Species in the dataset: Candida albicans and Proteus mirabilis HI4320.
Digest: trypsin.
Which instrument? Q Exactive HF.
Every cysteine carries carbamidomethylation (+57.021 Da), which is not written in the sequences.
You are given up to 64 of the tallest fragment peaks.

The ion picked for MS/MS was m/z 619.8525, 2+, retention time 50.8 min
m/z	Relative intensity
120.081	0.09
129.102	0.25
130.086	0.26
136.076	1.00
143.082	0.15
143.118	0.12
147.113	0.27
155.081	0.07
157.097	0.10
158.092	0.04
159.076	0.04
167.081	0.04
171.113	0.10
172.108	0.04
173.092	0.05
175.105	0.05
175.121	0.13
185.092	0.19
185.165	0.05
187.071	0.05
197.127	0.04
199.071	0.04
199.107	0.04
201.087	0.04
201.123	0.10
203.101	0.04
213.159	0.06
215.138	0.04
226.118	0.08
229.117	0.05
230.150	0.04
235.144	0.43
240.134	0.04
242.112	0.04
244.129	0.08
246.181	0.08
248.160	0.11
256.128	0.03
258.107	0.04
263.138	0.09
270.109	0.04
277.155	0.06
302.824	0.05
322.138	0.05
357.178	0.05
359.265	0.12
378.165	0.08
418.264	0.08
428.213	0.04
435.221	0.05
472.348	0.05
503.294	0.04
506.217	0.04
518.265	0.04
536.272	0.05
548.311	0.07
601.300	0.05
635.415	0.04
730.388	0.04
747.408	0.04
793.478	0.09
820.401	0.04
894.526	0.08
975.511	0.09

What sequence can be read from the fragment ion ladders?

Taking the precursor at m/z 619.8525 with its charge of 2+, we get a neutral mass of 1237.690 Da.

y-ion ladder, read starting at the C-terminus, from H2O plus a proton (19.018):
y1 147.113: +128.095 = K
y2 246.181: +99.068 = V
y3 359.265: +113.084 = L/I
y4 472.348: +113.083 = L/I
y5 635.415: +163.067 = Y
y7 793.478: +158.063 = a gap that fits A + S, or G + T (order open)
y8 894.526: +101.048 = T
Between the last y ion and the whole peptide (MH+): 344.17 = unidentified residues

The b-ion series, read from the N-terminus, with a start of 1.007 (one proton):
b2 143.082: +142.075 = tentatively A + A
b3 244.129: +101.047 = T

The complement of y 894.526 lies 101.05 from b 244.129: T

What the steps support is <gap 142.075>TTT<gap 158.063>YLLVK; they leave the rest open. L = Leu or Ile.

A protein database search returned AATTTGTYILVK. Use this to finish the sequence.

142.075: AA, 142.074 by calculation
158.063: GT, 158.069 by calculation
Calculated mass 1237.692 Da; observed 1237.690 Da.

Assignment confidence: 99%
Interpreted peaks:
129.102  y1-18
130.086  y1-17
136.076  immonium Y
143.082  b2
147.113  y1
155.081  int(AT-18)
159.076  int(TG)
173.092  int(AT)
185.092  int(TT-18)
185.165  int(LV-28)
203.101  int(TT)
213.159  int(LV)
226.118  b3-18
244.129  b3
246.181  y2
277.155  int(YI)
322.138  int(GTY)
359.265  y3
428.213  b5-18
435.221  int(GTYI)
472.348  y4
635.415  y5
793.478  y7
894.526  y8
975.511  b10-18